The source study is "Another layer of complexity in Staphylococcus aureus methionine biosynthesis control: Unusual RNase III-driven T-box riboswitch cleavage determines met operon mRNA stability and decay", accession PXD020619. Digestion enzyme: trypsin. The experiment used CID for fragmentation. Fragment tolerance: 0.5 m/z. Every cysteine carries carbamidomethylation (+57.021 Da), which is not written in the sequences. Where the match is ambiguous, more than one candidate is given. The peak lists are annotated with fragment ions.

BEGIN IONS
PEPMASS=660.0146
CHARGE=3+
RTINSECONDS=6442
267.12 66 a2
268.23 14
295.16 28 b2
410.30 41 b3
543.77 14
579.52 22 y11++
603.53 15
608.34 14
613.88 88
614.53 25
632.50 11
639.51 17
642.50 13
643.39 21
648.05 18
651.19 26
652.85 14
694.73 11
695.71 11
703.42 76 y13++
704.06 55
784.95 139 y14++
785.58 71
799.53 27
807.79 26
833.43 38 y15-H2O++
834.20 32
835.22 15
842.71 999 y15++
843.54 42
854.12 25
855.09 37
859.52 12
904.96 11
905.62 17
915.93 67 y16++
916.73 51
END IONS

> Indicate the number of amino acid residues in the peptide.
The peptide has 17 residues.

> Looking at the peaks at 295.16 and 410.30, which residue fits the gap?
The peaks are 115.14 apart, matching aspartate (D) with residue mass 115.03.

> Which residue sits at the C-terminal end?
Lysine [K].

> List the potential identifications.
FFDYTFASVGVK(+8.01)PNELK(+8.01)
Confidence: very high, 99%